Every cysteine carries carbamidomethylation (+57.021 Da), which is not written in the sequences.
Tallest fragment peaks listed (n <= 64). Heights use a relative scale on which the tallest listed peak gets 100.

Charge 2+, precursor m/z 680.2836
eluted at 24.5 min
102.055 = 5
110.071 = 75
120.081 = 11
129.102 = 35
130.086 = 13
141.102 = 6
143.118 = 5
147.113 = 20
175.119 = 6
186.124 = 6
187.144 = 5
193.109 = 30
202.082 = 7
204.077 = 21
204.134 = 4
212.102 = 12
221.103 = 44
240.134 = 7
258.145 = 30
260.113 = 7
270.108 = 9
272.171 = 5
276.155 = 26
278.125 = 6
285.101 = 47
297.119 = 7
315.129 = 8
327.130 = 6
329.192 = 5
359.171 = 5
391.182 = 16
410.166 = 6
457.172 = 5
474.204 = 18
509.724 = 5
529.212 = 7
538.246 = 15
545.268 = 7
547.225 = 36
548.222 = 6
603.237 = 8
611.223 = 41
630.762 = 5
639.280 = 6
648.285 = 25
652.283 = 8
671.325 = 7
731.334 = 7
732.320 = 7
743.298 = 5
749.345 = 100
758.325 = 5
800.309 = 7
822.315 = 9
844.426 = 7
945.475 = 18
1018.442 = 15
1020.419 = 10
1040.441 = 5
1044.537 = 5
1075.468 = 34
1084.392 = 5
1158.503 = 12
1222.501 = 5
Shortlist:
  HM(ox)GPGDPNFDEK	0.99
Chemical formula: C57H82N16O21S
Calculated monoisotopic mass: 1358.5561 Da
Share of listed intensity explained: 73%
Bond coverage: 8 of 11
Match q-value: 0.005
Precursor neutral mass: 1358.553 Da
Peptide ends: one end was not made by the enzyme
Explained peaks: 102.06 (Imm-E) | 110.07 (Imm-H) | 120.08 (Imm-F) | 129.10 (y1-H2O) | 130.09 (y1-NH3) | 147.11 (y1) | 212.10 (internal PN) | 221.10 (b2-CH4SO) | 258.15 (y2-H2O) | 270.11 (internal PGD) | 276.16 (y2) | 278.13 (b3-CH4SO) | 285.10 (b2) | 327.13 (internal DPN) | 359.17 (internal PNF) | 391.18 (y3) | 509.72 (y9++) | 538.25 (y4) | 547.23 (b6-CH4SO) | 603.24 (y11-NH3++) | 611.22 (b6) | 648.29 (p-CH4SO++) | 731.33 (y6-H2O) | 732.32 (y6-NH3) | 749.35 (y6) | 758.33 (b8-CH4SO) | 822.32 (b8) | 1018.44 (y9) | 1020.42 (b10-CH4SO) | 1075.47 (y10) | 1158.50 (y11-CH4SO) | 1222.50 (y11)

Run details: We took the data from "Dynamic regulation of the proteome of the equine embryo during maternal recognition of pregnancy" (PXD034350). The sample under study is from Equus caballus. Digested with trypsin. Measured on Q Exactive HF (HCD).